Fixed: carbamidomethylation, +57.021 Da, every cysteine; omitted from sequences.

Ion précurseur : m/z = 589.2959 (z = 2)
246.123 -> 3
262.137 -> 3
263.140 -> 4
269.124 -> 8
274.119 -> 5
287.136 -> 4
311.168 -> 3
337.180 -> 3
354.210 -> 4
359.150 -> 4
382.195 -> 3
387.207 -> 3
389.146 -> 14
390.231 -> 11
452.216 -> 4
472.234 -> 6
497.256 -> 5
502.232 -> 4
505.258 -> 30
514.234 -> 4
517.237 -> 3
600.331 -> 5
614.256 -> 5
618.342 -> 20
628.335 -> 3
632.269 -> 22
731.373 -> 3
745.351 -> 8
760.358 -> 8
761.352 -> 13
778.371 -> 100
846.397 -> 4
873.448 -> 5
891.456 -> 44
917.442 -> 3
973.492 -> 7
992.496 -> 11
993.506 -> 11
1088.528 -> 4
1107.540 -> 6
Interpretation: ANTLCIDKDK, probability 0.99
Mods: only the fixed ones | Precursor error: -3.1 ppm | Intensity explained: 75% | Protein's organism: Mus musculus | Order not fixed by the main ion series: A1-N2, D9-K10
Identified fragments:
246.123 -> 3 (n/a)
262.137 -> 3 (y2)
263.140 -> 4 (n/a)
269.124 -> 8 (b3-H2O)
274.119 -> 5 (internal LC)
287.136 -> 4 (b3)
311.168 -> 3 (n/a)
337.180 -> 3 (n/a)
354.210 -> 4 (n/a)
359.150 -> 4 (n/a)
382.195 -> 3 (n/a)
387.207 -> 3 (n/a)
389.146 -> 14 (internal CID)
390.231 -> 11 (y3)
452.216 -> 4 (n/a)
472.234 -> 6 (internal IDKD)
497.256 -> 5 (n/a)
502.232 -> 4 (internal LCID)
505.258 -> 30 (y4)
514.234 -> 4 (n/a)
517.237 -> 3 (internal CIDK)
600.331 -> 5 (y5-H2O)
614.256 -> 5 (n/a)
618.342 -> 20 (y5)
628.335 -> 3 (n/a)
632.269 -> 22 (n/a)
731.373 -> 3 (n/a)
745.351 -> 8 (n/a)
760.358 -> 8 (y6-H2O)
761.352 -> 13 (y6-NH3)
778.371 -> 100 (y6)
846.397 -> 4 (n/a)
873.448 -> 5 (y7-H2O)
891.456 -> 44 (y7)
917.442 -> 3 (n/a)
973.492 -> 7 (n/a)
992.496 -> 11 (y8)
993.506 -> 11 (y8+i)
1088.528 -> 4 (y9-H2O)
1107.540 -> 6 (n/a)

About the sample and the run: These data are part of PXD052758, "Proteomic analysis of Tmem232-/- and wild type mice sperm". organism=Mus musculus. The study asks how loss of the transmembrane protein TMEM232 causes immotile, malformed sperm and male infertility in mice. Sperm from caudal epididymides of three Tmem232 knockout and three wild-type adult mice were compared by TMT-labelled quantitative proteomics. Experimental condition: material: sperm from caudal epididymis; time: 8 weeks old; multiplexed genotypes: Tmem232 knockout and wild type. Cleaved with trypsin. Measurements were performed with timsTOF Pro as the instrument. Where isotope peaks gave a fragment's charge, it was converted to its singly charged m/z.